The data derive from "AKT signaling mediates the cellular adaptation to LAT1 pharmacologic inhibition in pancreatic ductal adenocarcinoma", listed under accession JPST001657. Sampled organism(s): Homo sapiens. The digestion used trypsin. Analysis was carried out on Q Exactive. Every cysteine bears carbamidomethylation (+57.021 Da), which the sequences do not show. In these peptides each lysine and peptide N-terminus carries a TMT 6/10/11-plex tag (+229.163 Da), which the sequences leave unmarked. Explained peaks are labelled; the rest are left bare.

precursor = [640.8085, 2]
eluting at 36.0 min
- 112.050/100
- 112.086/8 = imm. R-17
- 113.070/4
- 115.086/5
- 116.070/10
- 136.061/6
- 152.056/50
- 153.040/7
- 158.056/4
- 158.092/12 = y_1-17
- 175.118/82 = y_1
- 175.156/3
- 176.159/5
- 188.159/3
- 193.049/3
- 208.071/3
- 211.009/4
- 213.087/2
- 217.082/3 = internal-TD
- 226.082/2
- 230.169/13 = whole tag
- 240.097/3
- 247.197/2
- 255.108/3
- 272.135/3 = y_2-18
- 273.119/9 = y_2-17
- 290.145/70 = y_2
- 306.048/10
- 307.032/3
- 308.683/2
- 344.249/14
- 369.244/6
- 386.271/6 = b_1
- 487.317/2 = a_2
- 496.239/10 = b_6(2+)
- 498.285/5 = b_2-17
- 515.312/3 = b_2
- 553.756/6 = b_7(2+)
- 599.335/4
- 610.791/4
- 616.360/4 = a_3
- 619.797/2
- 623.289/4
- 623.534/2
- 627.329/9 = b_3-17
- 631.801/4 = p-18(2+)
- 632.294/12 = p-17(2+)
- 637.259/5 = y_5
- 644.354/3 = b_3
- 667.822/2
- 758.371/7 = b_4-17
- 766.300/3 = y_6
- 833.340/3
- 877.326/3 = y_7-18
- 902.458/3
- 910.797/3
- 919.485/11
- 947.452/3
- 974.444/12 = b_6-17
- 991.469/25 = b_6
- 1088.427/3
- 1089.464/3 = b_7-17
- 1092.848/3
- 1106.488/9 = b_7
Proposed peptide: REEMTDDR (95%)
Mods: only the fixed ones; Elemental formula: C47[13C]4H86N15[15N]O20S; Intensity explained: 52%; Cleavages seen: 5 of 7; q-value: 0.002; Source protein: N-alpha-acetyltransferase 40 (NAA40, Q86UY6); Position in protein: 98-105; Species: Homo sapiens